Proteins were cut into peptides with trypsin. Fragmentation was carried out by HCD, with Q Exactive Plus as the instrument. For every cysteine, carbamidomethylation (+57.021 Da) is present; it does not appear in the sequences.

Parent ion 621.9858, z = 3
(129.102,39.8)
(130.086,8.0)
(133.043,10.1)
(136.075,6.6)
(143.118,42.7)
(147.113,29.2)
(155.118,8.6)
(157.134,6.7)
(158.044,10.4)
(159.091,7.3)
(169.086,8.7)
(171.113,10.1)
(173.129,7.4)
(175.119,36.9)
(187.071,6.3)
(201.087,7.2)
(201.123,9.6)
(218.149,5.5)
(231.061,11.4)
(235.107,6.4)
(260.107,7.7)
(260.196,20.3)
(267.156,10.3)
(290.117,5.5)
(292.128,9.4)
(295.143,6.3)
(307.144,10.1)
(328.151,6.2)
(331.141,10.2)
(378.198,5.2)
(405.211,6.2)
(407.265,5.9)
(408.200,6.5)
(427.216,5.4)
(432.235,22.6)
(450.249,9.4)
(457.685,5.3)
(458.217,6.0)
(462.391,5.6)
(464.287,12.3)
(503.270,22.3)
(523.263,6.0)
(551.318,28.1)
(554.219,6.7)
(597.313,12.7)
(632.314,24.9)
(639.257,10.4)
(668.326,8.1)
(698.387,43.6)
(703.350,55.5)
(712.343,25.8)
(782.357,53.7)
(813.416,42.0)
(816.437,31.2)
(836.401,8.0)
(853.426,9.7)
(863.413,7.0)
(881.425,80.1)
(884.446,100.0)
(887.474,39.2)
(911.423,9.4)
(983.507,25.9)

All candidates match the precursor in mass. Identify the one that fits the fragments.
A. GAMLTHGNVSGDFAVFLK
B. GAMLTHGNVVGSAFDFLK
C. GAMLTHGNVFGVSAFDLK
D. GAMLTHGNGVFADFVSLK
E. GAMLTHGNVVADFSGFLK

The peptide is GAMLTHGNVVADFSGFLK (E). Matched b and y fragment ions: 8 for A, 9 for B, 7 for C, 5 for D and 13 for E.

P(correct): 0.99
Peak labels: 147.113 -> y1; 260.196 -> y2; 407.265 -> y3; 464.287 -> y4; 551.318 -> y5; 698.387 -> y6; 813.416 -> y7; 884.446 -> y8; 983.507 -> y9; 260.107 -> b3; 668.326 -> b7; 782.357 -> b8; 881.425 -> b9; 129.102 -> y1-H2O; 130.086 -> y1-NH3; 267.156 -> y5-H2O 2+; 863.413 -> b9-H2O; 143.118 -> int. VA-CO; 171.113 -> int. VA; 187.071 -> int. AD; 235.107 -> int. FS; 292.128 -> int. FSG; 405.211 -> int. SGFL; 408.200 -> int. HGNV